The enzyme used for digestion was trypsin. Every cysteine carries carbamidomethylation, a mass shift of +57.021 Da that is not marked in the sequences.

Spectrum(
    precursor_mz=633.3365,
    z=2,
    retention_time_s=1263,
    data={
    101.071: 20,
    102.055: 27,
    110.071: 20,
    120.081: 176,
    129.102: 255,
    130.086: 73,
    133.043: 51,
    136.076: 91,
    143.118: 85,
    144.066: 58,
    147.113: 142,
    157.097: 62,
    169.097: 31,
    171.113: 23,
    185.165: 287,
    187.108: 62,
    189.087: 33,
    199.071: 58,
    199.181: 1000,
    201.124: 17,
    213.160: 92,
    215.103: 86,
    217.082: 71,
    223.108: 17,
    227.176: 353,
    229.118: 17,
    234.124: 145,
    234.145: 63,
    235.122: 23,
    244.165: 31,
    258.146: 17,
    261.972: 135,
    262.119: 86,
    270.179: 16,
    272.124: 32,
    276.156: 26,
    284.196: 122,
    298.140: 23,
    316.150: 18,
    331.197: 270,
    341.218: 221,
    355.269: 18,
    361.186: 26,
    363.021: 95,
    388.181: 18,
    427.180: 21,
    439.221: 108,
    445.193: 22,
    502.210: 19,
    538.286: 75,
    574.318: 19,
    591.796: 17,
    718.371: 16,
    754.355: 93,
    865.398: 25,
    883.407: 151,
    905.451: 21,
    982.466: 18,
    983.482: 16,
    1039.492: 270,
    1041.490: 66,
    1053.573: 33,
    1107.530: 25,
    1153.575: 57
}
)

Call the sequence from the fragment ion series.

A precursor at m/z 633.3365 with charge 2+ means a neutral mass of 1264.658 Da.

From the C-terminus, the y series, with water plus one proton (19.018) as its origin:
y1 147.113: +128.095 = K
y2 276.156: +129.043 = E
y3 439.221: +163.065 = Y
y4 538.286: +99.065 = V
y6 754.355: +216.069 = a gap consistent with D + T, or E + S
y7 883.407: +129.052 = E
y8 982.466: +99.059 = V
y9 1039.492: +57.026 = G
Taking the last y ion from MH+ leaves 226.17 = a gap consistent with L/I + L/I

b-ion series, N-terminus onward, starting at 1.007 (a proton):
b2 227.176: +226.169 = a gap consistent with L/I + L/I
b3 284.196: +57.020 = G

The steps fix {226.169}GVE{216.069}VYEK, where a mass stands for residues that they leave open.

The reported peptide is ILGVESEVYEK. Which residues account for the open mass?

The gap of 226.169 is IL, calculated 226.168.
The gap of 216.069 is SE, calculated 216.075.
The peptide's calculated mass is 1264.655 Da.

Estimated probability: 99%
Identified fragments: imm. E at 102.06 | y1-H2O at 129.10 | y1-NH3 at 130.09 | imm. Y at 136.08 | internal LG-CO at 143.12 | y1 at 147.11 | internal GV at 157.10 | internal LG at 171.11 | internal ES-CO at 189.09 | internal ES-H2O at 199.07 | a2 at 199.18 | internal VE-CO at 201.12 | internal ES at 217.08 | b2 at 227.18 | internal VE at 229.12 | y2-H2O at 258.15 | internal LGV at 270.18 | y2 at 276.16 | b3 at 284.20 | internal VES-H2O at 298.14 | internal VES at 316.15 | y3 at 439.22 | internal VESE at 445.19 | y4 at 538.29 | y6 at 754.36 | y7-H2O at 865.40 | y7 at 883.41 | y8 at 982.47 | y9 at 1039.49